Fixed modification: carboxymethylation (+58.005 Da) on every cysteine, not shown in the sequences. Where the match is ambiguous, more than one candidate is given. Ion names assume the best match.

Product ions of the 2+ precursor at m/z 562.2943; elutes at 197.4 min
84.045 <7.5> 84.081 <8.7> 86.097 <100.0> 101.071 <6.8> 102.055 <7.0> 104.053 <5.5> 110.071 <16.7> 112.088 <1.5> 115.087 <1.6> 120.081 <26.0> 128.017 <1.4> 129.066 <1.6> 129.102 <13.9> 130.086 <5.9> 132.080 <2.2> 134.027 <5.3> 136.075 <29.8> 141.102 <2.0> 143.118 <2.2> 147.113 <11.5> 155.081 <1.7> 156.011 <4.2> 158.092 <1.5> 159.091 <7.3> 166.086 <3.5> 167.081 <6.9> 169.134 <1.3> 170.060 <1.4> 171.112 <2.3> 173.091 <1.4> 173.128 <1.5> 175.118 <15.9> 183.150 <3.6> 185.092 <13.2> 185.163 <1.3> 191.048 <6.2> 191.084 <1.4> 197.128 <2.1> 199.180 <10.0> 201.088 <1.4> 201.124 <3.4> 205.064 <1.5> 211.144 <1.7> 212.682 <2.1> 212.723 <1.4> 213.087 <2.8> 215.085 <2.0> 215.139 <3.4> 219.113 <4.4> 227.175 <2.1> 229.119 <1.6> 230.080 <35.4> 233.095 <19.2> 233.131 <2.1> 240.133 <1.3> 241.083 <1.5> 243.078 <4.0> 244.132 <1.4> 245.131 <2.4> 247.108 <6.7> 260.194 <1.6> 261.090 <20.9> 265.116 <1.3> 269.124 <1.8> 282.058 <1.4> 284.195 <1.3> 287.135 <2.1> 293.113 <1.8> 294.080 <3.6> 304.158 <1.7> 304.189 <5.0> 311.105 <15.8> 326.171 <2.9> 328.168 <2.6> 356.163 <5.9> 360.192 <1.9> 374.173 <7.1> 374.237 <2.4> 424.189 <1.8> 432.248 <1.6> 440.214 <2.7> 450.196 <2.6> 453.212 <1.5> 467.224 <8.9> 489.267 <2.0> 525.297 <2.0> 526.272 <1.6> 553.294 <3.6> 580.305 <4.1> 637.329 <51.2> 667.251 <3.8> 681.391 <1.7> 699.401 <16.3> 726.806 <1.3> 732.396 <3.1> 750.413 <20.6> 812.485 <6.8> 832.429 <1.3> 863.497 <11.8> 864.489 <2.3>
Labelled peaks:
- y1, 175.118
- y2, 304.158
- y3, 467.224
- y4, 580.305
- y5, 637.329
- y6, 750.413
- y7, 863.497
- y7²⁺, 432.248
- b2, 261.090
- b3, 374.173
- y1-NH3, 158.092
- y2-NH3, 287.135
- y3-NH3, 450.196
- y6-H2O, 732.396
- b2-H2O, 243.078
- b3-H2O, 356.163
- b5-H2O, 526.272
- a1, 102.055
- a2, 233.095
- int IG-CO, 143.118
- int IG, 171.112
- int LI-CO, 199.180
- int LI, 227.175
- int ML, 245.131
- int YE-CO, 265.116
- int LIG, 284.195
- int YE, 293.113
- immonium E-H2O, 84.045
- immonium L/I, 86.097
- immonium M, 104.053
- immonium R-NH3, 112.088
- immonium Y, 136.075
Ranking:
#1 EMLIGIYER, probability 99%
Mods: none
Molecular formula: C50H82N12O15S
Monoisotopic mass: 1122.5743 Da
Precursor error: -0.3 ppm
From protein: IQ motif and Sec7 domain ArfGEF 1 (IQSEC1, A0A5F4VVZ0)
Location: 866-874
Species: Callithrix jacchus
Probably co-isolated: YM[Oxidation]LPLDNLK, charge 2, m/z 561.80; its peaks: y1 147.113, y2 260.194, b2 311.105, y3 374.237, b3 424.189, y4 489.267, y6 699.401, y7 812.485

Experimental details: Species in the dataset: Callithrix jacchus and Mus musculus. Sample conditions: health: normal; time: adult; extract: postsynaptic density fraction. Protease for the digest: trypsin. Setup: Q Exactive HF-X, HCD.